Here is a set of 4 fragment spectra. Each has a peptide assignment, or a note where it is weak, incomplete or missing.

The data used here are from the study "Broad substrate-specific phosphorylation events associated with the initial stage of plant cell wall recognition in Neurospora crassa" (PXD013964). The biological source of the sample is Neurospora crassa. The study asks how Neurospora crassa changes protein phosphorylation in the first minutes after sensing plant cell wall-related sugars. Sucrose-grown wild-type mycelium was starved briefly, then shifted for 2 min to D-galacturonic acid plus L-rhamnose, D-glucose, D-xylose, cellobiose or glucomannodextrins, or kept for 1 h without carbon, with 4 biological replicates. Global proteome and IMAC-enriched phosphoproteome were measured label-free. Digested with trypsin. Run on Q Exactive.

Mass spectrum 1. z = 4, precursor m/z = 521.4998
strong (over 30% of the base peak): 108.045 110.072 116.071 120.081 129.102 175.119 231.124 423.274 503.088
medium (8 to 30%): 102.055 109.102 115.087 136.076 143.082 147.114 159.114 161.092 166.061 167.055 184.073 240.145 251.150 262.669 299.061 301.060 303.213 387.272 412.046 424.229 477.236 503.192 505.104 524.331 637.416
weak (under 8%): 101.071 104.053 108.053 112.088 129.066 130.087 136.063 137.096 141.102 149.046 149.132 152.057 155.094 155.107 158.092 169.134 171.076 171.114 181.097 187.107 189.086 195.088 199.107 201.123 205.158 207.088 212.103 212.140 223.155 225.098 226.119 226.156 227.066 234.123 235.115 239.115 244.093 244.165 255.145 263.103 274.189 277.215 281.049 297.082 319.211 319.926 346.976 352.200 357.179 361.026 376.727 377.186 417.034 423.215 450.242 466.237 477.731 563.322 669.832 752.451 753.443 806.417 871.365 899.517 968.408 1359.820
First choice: STNGDTHLGGEDFDIHLVR
Match confidence: strong
Competing matches: none in contention
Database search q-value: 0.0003
Peak annotations:
- y1, 175.119
- y2, 274.189
- y3, 387.272
- y4, 524.331
- y4++, 262.669
- y5, 637.416
- y5++, 319.211
- y6++, 376.727
- y7, 899.517
- b2, 189.086
- y1-NH3, 158.092
- b2-H2O, 171.076
- a2, 161.092
- int GGE, 244.093
- int THL, 352.200
- int LGGE, 357.179
- Imm-E, 102.055
- Imm-H, 110.072
- Imm-R-NH3, 112.088
- Imm-F, 120.081

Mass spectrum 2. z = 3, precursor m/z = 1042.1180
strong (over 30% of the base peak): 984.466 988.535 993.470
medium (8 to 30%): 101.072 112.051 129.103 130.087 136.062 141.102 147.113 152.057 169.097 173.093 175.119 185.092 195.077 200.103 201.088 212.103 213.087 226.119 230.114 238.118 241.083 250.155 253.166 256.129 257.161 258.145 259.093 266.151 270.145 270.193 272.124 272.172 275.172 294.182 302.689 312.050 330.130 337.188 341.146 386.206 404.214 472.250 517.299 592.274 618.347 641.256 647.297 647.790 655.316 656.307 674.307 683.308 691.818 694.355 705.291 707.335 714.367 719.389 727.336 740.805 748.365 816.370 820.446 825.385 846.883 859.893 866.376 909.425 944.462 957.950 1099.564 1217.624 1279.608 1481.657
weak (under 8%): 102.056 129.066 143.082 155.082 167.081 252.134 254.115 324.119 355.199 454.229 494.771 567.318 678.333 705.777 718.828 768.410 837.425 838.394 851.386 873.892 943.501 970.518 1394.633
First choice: LRSDS(+79.97)NLS(+79.97)SSGDAGAAEETQPATTTLEQK
Match confidence: very weak
Competing matches: LRSDS(+79.97)NLSS(+79.97)SGDAGAAEETQPATTTLEQK, very weak; LRSDS(+79.97)NLSSS(+79.97)GDAGAAEETQPATTTLEQK, very weak; LRS(+79.97)DSNLS(+79.97)SSGDAGAAEETQPATTTLEQK, very weak
The peaks do not settle the modification site.
Peak annotations for the first candidate:
- y1, 147.113
- y2, 275.172
- y3, 404.214
- y4, 517.299
- y5, 618.347
- y6, 719.389
- y7, 820.446
- y9, 988.535
- y9++, 494.771
- y11, 1217.624
- b2, 270.193
- b4, 472.250
- b7, 866.376
- y1-H2O, 129.103
- y1-NH3, 130.087
- y2-H2O, 257.161
- y2-NH3, 258.145
- y3-H2O, 386.206
- y9-H2O, 970.518
- y10-NH3, 1099.564
- b2-NH3, 253.166
- b6-H3PO4, 655.316
- b7-H3PO4, 768.410
- b12-H3PO4++, 641.256
- b14-H3PO4++, 705.291
- b15-H3PO4++, 740.805
- int AGA, 200.103
- int PAT-H2O, 252.134
- int AAE-H2O, 254.115
- int PAT, 270.145
- int AAE, 272.124
- int AEE, 330.130
- Imm-Q, 101.072
- Imm-E, 102.056

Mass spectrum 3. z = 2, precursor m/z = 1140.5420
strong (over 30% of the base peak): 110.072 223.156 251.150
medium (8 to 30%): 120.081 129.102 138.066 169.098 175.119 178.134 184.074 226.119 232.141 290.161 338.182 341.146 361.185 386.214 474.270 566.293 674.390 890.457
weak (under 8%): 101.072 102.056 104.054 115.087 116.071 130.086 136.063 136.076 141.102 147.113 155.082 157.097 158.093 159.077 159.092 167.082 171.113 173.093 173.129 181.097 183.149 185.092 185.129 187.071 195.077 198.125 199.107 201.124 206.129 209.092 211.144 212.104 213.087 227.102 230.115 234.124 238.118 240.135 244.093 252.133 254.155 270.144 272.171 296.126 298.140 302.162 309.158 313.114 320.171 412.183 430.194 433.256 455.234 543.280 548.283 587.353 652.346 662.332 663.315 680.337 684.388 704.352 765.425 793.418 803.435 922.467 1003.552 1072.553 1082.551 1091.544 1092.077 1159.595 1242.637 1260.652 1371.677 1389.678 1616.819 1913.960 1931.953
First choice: HISLDNLETSS(+79.97)ISESILEGR
Match confidence: moderate
Competing matches: HISLDNLETS(+79.97)SISESILEGR, very weak
The peaks do not settle the modification site.
Peak annotations for the first candidate:
- y1, 175.119
- y2, 232.141
- y3, 361.185
- y4, 474.270
- y5, 587.353
- y6, 674.390
- y7, 803.435
- y8, 890.457
- y9, 1003.552
- b2, 251.150
- b3, 338.182
- b5, 566.293
- b6, 680.337
- b7, 793.418
- b8, 922.467
- y1-NH3, 158.093
- y10-H3PO4, 1072.553
- y11-H3PO4, 1159.595
- y12-H3PO4, 1260.652
- y13-H3PO4, 1389.678
- y15-H3PO4, 1616.819
- y18-H3PO4, 1931.953
- b3-H2O, 320.171
- b4-H2O, 433.256
- b5-H2O, 548.283
- b6-H2O, 662.332
- b6-NH3, 663.315
- a2, 223.156
- a6, 652.346
- a7, 765.425
- precursor-H3PO4++, 1091.544
- int EG-CO, 159.077
- int IS-CO, 173.129
- int EG, 187.071
- int IS, 201.124
- int SLDN, 430.194
- Imm-E, 102.056
- Imm-H, 110.072

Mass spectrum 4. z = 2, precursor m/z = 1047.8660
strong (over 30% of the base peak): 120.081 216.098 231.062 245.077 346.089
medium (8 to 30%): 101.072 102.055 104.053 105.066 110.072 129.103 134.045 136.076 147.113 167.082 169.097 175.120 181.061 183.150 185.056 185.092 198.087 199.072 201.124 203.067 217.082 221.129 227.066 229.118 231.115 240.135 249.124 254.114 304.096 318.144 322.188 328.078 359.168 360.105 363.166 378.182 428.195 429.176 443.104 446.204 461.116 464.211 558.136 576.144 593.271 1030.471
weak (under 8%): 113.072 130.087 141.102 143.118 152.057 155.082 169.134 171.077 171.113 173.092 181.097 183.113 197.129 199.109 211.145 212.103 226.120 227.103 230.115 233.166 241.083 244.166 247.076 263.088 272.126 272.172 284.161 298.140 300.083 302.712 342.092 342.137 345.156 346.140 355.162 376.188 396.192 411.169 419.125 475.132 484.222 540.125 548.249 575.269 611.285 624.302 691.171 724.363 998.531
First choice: SQFTFLDGMDDDDDDDED
Match confidence: strong
Competing matches: none in contention
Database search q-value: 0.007
Peak annotations:
- y1, 134.045
- y2, 263.088
- b2, 216.098
- b3, 363.166
- b4, 464.211
- b5, 611.285
- b6, 724.363
- y2-H2O, 245.077
- y3-H2O, 360.105
- y4-H2O, 475.132
- b2-H2O, 198.087
- b2-NH3, 199.072
- b3-H2O, 345.156
- b3-NH3, 346.140
- b4-H2O, 446.204
- b5-H2O, 593.271
- int DGM, 304.096
- int DDD, 346.089
- int FLD, 376.188
- int FTF-H2O, 378.182
- int FTF, 396.192
- int DGMD, 419.125
- int DDDD, 461.116
- Imm-Q, 101.072
- Imm-E, 102.055
- Imm-M, 104.053
- Imm-F, 120.081